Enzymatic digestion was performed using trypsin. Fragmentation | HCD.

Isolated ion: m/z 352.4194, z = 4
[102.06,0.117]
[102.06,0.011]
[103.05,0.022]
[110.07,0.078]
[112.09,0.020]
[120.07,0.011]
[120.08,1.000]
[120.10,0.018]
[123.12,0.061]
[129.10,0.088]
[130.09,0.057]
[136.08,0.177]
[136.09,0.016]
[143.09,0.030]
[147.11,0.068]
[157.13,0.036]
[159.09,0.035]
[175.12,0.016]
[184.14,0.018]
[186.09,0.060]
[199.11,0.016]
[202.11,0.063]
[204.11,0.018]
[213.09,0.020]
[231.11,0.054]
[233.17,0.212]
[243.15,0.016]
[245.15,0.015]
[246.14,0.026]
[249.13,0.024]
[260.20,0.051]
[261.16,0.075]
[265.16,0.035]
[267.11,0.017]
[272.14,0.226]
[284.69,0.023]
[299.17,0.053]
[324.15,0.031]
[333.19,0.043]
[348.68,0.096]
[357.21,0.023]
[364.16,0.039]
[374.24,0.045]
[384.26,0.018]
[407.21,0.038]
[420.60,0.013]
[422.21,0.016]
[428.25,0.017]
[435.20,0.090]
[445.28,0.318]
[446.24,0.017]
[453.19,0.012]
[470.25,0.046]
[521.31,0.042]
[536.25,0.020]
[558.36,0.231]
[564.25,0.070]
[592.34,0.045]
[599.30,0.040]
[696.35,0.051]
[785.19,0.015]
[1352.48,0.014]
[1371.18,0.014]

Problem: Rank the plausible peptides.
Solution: {"RDYEFPEHWK": "99%"}

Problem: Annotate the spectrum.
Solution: 147.11 [y1+] | 333.19 [y2+] | 470.25 [y3+] | 599.30 [y4+] | 696.35 [y5+] | 348.68 [y5++] | 422.21 [y6++] | 272.14 [b2+] | 435.20 [b3+] | 564.25 [b4+] | 129.10 [y1-H2O+] | 130.09 [y1-NH3+] | 407.21 [a3+] | 536.25 [a4+] | 267.11 [int. EH] | 324.15 [int. HW] | 364.16 [int. PEH] | 102.06 [immonium E] | 110.07 [immonium H] | 112.09 [immonium R-NH3] | 120.08 [immonium F] | 136.08 [immonium Y] | 159.09 [immonium W]

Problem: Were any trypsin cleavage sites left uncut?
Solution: Yes: after R1 (1 in all).